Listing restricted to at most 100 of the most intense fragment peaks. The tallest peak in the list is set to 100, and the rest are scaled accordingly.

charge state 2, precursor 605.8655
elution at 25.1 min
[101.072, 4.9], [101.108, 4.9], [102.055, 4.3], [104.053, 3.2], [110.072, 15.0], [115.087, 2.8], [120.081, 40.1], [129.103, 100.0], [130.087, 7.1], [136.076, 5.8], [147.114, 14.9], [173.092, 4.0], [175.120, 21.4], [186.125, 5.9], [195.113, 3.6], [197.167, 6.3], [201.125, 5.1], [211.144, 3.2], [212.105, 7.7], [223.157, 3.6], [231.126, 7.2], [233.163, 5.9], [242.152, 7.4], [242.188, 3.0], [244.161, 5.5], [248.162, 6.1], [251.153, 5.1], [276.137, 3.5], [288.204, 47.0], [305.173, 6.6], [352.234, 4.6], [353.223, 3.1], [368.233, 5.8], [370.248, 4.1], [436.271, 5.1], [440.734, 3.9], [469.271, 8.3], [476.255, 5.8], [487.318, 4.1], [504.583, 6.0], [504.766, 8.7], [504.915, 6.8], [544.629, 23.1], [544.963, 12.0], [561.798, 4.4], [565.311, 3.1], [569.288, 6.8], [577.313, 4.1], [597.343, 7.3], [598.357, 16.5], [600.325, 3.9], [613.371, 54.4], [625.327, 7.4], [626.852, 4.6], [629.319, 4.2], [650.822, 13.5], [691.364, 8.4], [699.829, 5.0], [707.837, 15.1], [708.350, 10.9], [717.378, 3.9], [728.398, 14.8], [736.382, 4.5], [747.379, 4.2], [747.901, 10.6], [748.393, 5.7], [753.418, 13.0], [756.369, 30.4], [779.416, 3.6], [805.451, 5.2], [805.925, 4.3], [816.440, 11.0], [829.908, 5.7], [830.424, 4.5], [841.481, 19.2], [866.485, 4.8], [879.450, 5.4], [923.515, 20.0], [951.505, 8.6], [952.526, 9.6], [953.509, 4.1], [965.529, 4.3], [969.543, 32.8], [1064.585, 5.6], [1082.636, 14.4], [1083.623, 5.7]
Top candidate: KIQLDPIDLR (confidence 99%)
Modified residues: none
Chemical formula: C54H95N15O16
Monoisotopic mass: 1209.7081 Da
Precursor mass error: +6.9 ppm
Intensity explained: 32%
Bond coverage: 7 of 9
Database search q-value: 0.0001
Precursor neutral mass: 1209.716 Da
Residues whose order the peaks leave open: P6-D8
Labelled peaks:
101.072 imm Q
101.108 a(1)+
175.120 y(1)+
242.188 b(2)+
288.204 y(2)+
352.234 b(3)-H2O+
353.223 b(3)-NH3+
370.248 b(3)+
597.343 parent-NH3++
598.357 b(5)+
613.371 y(5)+
728.398 y(6)+
841.481 y(7)+
923.515 b(8)+
952.526 y(8)-NH3+
969.543 y(8)+
1082.636 y(9)+
Likely co-fragmented peptide: GKHIEVTDALKDYVTK, 3+, precursor 606.33. Ions: y(1)+ 147.114, b(2)+ 186.125, y(2)+ 248.162, b(4)+ 436.271, b(5)+ 565.311, y(5)+ 625.327, y(6)+ 753.418, b(10)+ 1064.585

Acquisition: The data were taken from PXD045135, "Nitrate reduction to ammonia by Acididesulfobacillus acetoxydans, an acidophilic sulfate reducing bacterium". Organism: Acididesulfobacillus acetoxydans. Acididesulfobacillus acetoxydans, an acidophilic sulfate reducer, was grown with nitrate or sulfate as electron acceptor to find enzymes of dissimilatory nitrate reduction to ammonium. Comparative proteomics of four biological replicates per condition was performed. Recorded for this sample: strain: DSM 29876; material: cells; medium: anoxic basal medium with glycerol and yeast extract; time: mid-exponential phase; treatment: sulfate as electron acceptor (20 mM sulfate). Proteolysis: trypsin. Instrument: Orbitrap Exploris 480, HCD.